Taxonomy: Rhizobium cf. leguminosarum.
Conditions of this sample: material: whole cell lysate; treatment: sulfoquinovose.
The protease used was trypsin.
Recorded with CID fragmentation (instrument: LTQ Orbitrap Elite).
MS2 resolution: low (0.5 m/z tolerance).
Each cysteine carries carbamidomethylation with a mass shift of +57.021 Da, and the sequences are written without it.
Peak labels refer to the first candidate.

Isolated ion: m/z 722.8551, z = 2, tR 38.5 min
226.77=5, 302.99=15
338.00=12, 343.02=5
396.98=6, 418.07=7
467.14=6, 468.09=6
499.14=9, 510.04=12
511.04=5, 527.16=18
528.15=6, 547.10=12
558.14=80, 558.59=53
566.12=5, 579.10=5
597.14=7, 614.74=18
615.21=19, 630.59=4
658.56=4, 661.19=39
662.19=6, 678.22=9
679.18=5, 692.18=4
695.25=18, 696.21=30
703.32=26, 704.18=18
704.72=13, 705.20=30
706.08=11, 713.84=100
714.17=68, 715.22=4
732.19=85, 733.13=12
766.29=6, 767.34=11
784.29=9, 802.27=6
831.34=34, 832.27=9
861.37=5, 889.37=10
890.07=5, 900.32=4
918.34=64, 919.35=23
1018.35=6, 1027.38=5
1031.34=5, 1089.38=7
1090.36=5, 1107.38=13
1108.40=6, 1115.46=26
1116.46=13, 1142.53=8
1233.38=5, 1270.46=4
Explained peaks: 338.00 y2+; 467.14 y3+; 566.12 y4+; 703.32 y5+; 802.27 y6+; 889.37 y7+; 1018.35 y8+; 510.04 y8++; 1115.46 y9+; 558.14 y9++; 614.74 y10++; 1107.38 b10+; 1270.46 b11+; 784.29 y6-H2O+; 861.37 b8-H2O+; 1089.38 b10-H2O+; 713.84 prec-H2O++; 1090.36 b10-H2O+ isotope; 1108.40 b10+ isotope; 1116.46 y9+ isotope
Ranked matches:
- ESLPESVHVEYR - confident, 99%
PTMs: none | Formula: C63H97N17O22 | Calculated monoisotopic mass: 1443.6994 Da | Precursor error: -2.6 ppm | Share of listed intensity explained: 34% | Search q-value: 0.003 | Residues the ladder does not order: E1-S2